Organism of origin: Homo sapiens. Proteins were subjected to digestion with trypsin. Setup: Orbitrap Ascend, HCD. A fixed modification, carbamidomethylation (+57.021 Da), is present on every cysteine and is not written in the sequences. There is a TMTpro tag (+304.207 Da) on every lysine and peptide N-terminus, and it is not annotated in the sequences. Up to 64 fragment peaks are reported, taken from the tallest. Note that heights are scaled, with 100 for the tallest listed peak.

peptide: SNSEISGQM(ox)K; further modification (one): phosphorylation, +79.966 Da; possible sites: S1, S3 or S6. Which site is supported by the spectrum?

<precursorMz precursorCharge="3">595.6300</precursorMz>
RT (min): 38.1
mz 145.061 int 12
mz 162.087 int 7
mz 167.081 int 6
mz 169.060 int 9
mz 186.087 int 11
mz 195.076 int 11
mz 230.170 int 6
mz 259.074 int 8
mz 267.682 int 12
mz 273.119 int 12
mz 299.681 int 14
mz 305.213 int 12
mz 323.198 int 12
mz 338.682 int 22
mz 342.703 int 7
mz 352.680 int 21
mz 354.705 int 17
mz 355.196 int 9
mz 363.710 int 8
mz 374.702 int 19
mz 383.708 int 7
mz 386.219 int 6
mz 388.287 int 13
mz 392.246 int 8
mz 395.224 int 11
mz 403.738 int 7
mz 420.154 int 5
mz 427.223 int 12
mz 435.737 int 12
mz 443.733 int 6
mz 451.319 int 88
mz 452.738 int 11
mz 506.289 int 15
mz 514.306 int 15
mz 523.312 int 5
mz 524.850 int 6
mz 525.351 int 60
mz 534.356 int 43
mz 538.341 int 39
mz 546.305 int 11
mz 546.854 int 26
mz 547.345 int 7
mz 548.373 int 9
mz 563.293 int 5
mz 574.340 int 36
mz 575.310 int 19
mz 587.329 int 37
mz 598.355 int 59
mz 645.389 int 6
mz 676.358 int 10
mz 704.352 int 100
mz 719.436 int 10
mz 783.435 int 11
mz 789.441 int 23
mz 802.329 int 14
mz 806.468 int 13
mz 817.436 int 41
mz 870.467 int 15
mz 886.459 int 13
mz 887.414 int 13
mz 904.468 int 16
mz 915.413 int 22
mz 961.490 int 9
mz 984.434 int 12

A modification at S3 accounts for b1 at 392.246 and b2 at 506.289, whereas one at S1 does not. On the basis of b4 at 802.329, y5 at 870.467 and b5 at 915.413, the site that fits is S3, not S6. Modification site S3, peptide SNS(ph)EISGQM(ox)K.

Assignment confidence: very high
Interpreted peaks:
  704.352 b4-H3PO4
  451.319 y1
  598.355 y2
  534.356 y2-CH4SO
  817.436 b5-H3PO4
  915.413 b5
  575.310 b3-H3PO4
  904.468 b6-H3PO4
  506.289 b2
  870.467 y5
  299.681 y2 2+
  802.329 b4
  887.414 a5
  806.468 y5-CH4SO
  305.213 intact tag
  435.737 y5 2+
  145.061 internal-SG
  267.682 y2-CH4SO 2+
  427.223 y5-NH3 2+
  273.119 internal-SGQ
  984.434 b6-H2O
  783.435 y4
  186.087 internal-GQ
  719.436 y4-CH4SO
  961.490 b7-H3PO4
  355.196 y3-NH3 2+
  392.246 b1
  363.710 y3 2+
  383.708 y4-NH3 2+
  403.738 y5-CH4SO 2+
  420.154 internal-SGQM(ox)